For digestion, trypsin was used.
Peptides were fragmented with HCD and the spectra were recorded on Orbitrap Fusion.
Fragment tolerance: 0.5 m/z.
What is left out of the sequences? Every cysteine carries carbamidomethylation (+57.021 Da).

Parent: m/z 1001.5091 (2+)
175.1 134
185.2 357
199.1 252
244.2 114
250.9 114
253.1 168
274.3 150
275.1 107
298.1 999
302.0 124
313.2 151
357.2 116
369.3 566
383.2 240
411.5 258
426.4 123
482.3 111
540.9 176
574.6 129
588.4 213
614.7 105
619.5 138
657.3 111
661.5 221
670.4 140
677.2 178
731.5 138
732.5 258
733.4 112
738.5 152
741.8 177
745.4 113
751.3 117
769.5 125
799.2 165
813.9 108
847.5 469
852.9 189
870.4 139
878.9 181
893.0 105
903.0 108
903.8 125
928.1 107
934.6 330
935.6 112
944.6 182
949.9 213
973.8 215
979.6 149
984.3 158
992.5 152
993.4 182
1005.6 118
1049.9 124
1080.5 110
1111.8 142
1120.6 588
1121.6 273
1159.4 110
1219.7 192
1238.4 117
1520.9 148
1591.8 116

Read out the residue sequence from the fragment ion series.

The precursor at m/z 1001.5091, charge 2+, has a neutral mass of 2001.004 Da.

y ions: C-terminus first, starting mass water plus a proton (19.018):
y1 175.1: +156.1 = R
y2 274.3: +99.2 = V
y(n) 574.6: +300.3 = a mass that would fit H + Y, or N + W
y(n) 661.5: +86.9 = S
y(n) 732.5: +71.0 = A
y(n) 847.5: +115.0 = D
y(n) 934.6: +87.1 = S
y(n) 1005.6: +71.0 = A
y(n) 1120.6: +115.0 = D
y(n) 1219.7: +99.1 = V
y(n) 1520.9: +301.2 = a mass that would fit D + W
y(n) 1591.8: +70.9 = A
Difference between MH+ and the last y ion: 410.2 = an unread stretch

b fragments, read from the N-terminus, starting with one proton (1.007):
b2 185.2: +184.2 = a mass that would fit A + L/I, or P + S
b4 411.5: +226.3 = a mass that would fit E + P, or L/I + L/I
b5 482.3: +70.8 = A

Result: <gap 184.2><gap 226.3>A<gap 301.2>VDASDAS<gap 300.3>VR, incomplete where a mass is shown.

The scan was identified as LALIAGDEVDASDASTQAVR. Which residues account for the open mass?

184.2 = LA (calculated 184.121)
226.3 = LI (calculated 226.168)
301.2 = GDE (calculated 301.091)
300.3 = TQA (calculated 300.143)
Its calculated mass is 2001.001 Da, and the precursor gives 2001.004.

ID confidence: 0.99
Peaks accounted for: 175.1 = y1, 185.2 = b2, 274.3 = y2, 411.5 = b4, 482.3 = b5, 574.6 = y5, 661.5 = y6, 732.5 = y7, 733.4 = y7 isotope, 847.5 = y8, 852.9 = y17++, 934.6 = y9, 935.6 = y9 isotope, 979.6 = b10-H2O, 992.5 = parent-H2O++, 1005.6 = y10, 1120.6 = y11, 1121.6 = y11 isotope, 1219.7 = y12, 1520.9 = y15, 1591.8 = y16